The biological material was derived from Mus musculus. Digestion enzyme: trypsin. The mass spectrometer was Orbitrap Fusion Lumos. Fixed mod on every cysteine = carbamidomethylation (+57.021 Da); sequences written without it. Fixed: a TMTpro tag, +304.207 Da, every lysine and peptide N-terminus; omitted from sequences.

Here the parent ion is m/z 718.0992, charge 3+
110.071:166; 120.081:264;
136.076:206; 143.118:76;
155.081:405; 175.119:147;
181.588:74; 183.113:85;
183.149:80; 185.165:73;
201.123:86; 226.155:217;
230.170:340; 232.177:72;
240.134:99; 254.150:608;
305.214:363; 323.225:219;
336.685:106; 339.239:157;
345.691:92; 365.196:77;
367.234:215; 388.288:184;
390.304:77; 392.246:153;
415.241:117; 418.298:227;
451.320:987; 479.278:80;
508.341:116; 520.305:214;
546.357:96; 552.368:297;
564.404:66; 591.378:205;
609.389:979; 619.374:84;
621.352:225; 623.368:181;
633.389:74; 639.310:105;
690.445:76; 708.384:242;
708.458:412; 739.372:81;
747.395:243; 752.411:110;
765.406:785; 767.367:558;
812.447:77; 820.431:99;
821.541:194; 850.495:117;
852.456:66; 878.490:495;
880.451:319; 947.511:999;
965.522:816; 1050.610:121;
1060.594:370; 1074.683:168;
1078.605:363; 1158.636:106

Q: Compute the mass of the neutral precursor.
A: Taking the proton mass 1.00728 off the m/z and then multiplying by 3 gives 2151.276 Da.

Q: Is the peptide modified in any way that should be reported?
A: No, there is none to report.

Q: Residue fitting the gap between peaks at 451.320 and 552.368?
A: The residue matching the gap of 101.048 is threonine (T), residue mass 101.048.

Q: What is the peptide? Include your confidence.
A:
1. SQTSGISLPGVLVGTK	99%

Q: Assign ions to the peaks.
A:
451.320 → y1
552.368 → y2
609.389 → y3
708.458 → y4
821.541 → y5
1074.683 → y8
392.246 → b1
520.305 → b2
621.352 → b3
708.384 → b4
765.406 → b5
878.490 → b6
965.522 → b7
1078.605 → b8
591.378 → y3-H2O
690.445 → y4-H2O
747.395 → b5-H2O
947.511 → b7-H2O
1060.594 → b8-H2O
1158.636 → b9-NH3
850.495 → a6
1050.610 → a8
155.081 → int(PG)
183.113 → int(IS-H2O)
201.123 → int(IS)
254.150 → int(PGV)
367.234 → int(LPGV)
305.214 → intact tag
Another precursor seems to contribute: SSCQIIQFMEGDK, charge 3, m/z 717.71; its peaks: b2 479.278, y3 623.368, b3 639.310, y4 752.411, b4 767.367, b5 880.451